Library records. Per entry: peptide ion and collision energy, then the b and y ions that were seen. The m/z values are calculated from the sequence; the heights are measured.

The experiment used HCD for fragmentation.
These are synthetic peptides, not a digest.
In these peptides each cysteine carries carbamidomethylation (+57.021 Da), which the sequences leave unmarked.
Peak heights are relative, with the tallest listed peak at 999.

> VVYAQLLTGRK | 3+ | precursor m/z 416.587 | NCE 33
- 147.11;35 y1
- 199.14;249 b2
- 231.15;18 y4²⁺
- 287.69;29 y5²⁺
- 303.21;26 y2
- 344.23;32 y6²⁺
- 360.24;184 y3
- 362.21;52 b3
- 408.26;70 y7²⁺
- 433.24;41 b4
- 443.78;161 y8²⁺
- 461.28;808 y4
- 525.31;177 y9²⁺
- 561.30;15 b5
- 574.37;999 y5
- 574.84;23 y10²⁺
- 687.45;955 y6
- 815.51;475 y7
- 886.55;419 y8
- 1049.61;36 y9

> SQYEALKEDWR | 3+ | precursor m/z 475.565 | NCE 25
- 175.12;9 y1
- 216.10;281 b2
- 361.20;369 y2
- 367.19;36 y5²⁺
- 379.16;11 b3
- 423.73;19 y6²⁺
- 459.25;105 y7²⁺
- 476.23;46 y3
- 508.20;4 b4
- 523.77;110 y8²⁺
- 532.75;7 b9²⁺
- 579.24;6 b5
- 605.30;999 y9²⁺
- 669.33;44 y10²⁺
- 692.33;4 b6
- 733.36;58 y5
- 846.45;22 y6
- 917.48;34 y7
- 1046.53;5 y8

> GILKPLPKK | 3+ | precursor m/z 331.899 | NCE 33
- 147.11;255 y1
- 171.11;97 b2
- 186.63;28 y3²⁺
- 275.21;159 y2
- 284.20;12 b3
- 291.70;47 y5²⁺
- 355.75;37 y6²⁺
- 372.26;999 y3
- 412.29;16 b4
- 485.34;94 y4
- 509.34;53 b5
- 582.40;440 y5
- 710.49;36 y6

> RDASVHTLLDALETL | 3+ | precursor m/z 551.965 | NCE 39
- 132.10;999 y1
- 233.15;203 y2
- 333.67;277 b6²⁺
- 384.19;676 b7²⁺
- 440.74;441 b8²⁺
- 497.28;218 b9²⁺
- 529.27;392 b5
- 554.79;912 b10²⁺
- 590.31;211 b11²⁺